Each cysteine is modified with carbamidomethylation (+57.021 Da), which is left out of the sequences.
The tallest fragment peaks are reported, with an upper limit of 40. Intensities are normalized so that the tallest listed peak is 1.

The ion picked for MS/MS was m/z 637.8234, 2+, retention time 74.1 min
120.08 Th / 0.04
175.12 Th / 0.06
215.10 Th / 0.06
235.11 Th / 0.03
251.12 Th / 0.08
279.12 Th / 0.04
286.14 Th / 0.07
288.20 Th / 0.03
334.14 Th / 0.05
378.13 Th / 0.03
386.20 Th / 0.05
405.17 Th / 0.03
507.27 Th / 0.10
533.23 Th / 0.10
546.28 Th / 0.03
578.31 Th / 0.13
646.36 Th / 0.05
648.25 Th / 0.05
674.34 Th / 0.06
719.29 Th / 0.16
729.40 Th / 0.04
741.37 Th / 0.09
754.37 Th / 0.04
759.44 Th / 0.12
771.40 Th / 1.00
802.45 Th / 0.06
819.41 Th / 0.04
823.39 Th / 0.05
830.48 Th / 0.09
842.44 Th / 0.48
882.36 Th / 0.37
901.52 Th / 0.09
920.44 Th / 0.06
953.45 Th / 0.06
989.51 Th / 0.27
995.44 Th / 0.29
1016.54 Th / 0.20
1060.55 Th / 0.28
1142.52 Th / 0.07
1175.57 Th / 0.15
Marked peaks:
- y1, 175.12
- y2, 288.20
- y6, 771.40
- y6 2+, 386.20
- y7, 842.44
- y8, 989.51
- y9, 1060.55
- y10, 1175.57
- b2, 215.10
- b3, 286.14
- y6-NH3, 754.37
- internal DAF, 334.14
- imm F, 120.08
Proposed peptides:
#1 VDAFAPQEELR, probability 99%
Modified residues: none
Monoisotopic mass: 1273.6303 Da
Error: +1.6 ppm
Intensity explained: 51%
Cleavages seen: 7 of 10
Measured neutral mass: 1273.632 Da
Residues the ladder does not order: P6-E9

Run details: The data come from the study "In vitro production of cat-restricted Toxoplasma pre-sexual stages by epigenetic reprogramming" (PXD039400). The study's record names Homo sapiens and Toxoplasma gondii RH. The proteins underwent trypsin digestion. The mass spectrometer was Q Exactive HF.